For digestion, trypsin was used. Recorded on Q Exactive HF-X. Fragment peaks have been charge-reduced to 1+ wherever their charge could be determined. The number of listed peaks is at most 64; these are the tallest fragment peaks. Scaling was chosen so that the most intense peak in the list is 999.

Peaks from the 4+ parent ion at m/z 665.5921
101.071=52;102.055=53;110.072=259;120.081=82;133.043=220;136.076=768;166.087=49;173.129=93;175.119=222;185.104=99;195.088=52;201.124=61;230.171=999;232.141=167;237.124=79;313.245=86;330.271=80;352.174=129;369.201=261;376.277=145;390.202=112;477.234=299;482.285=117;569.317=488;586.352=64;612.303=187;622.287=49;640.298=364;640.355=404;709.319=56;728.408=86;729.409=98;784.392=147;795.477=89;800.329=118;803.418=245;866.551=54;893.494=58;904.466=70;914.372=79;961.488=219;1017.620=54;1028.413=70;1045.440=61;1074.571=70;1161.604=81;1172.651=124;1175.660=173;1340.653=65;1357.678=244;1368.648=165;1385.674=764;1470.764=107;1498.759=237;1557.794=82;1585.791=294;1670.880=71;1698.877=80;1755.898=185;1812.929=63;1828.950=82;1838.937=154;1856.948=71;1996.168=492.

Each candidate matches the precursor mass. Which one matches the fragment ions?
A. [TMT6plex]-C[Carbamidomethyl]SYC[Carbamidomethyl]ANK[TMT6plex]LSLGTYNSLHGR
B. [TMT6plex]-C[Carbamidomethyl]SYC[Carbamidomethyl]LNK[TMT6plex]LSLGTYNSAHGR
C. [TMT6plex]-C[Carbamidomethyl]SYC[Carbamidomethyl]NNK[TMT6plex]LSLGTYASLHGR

Answer: C

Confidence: very strong
Peak annotations: 110.07 = immonium H, 133.04 = immonium C(cam), 136.08 = immonium Y, 173.13 = internal LS-CO, 175.12 = y1, 185.10 = y3^2, 195.09 = internal HG, 201.12 = internal LS, 230.17 = cleaved tag, 232.14 = y2, 352.17 = y3-NH3, 369.20 = y3, 390.20 = b1, 477.23 = b2, 482.29 = y4, 569.32 = y5, 586.35 = internal NNK[TMT6plex], 612.30 = a3, 622.29 = b3-H2O, 640.30 = b3, 640.36 = y6, 784.39 = b9-H2O^2, 800.33 = b4, 803.42 = y7, 904.47 = y8, 914.37 = b5, 961.49 = y9, 1028.41 = b6, 1074.57 = y10, 1161.60 = y11, 1357.68 = a7, 1368.65 = b7-NH3, 1385.67 = b7, 1470.76 = a8, 1498.76 = b8, 1557.79 = a9, 1585.79 = b9, 1670.88 = a10, 1698.88 = b10, 1755.90 = b11, 1828.95 = a12, 1838.94 = b12-H2O, 1856.95 = b12